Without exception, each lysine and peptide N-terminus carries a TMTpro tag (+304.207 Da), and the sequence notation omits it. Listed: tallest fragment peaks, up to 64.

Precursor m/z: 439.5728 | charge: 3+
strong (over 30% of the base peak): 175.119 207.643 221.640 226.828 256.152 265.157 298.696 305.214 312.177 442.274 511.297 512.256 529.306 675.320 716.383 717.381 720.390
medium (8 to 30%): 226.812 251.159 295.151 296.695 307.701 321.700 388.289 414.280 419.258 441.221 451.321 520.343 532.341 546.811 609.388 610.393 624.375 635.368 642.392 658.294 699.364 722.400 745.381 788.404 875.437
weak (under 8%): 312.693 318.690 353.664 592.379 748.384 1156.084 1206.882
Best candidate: HSLYAEHR
Certainty: almost certain
Elemental formula: C52[13C]7H90N16[15N]2O16
Monoisotopic mass: 1315.6958 Da
Error: +0.6 ppm
Cleavages seen: 7 of 7
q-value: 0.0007
Measured neutral mass: 1315.697 Da
Ions assigned:
675.320  y_5
221.640  b_1 2+
312.177  y_2
512.256  y_4
442.274  b_1
529.306  b_2
305.214  whole tag
265.157  b_2 2+
175.119  y_1
256.152  b_2-H2O 2+
511.297  b_2-H2O
441.221  y_3
875.437  y_7
788.404  y_6
414.280  a_1
295.151  y_2-NH3
624.375  b_3-H2O
321.700  b_3 2+
642.392  b_3
658.294  y_5-NH3
312.693  b_3-H2O 2+

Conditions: Enzyme: trypsin. Instrument used: Orbitrap Fusion Lumos.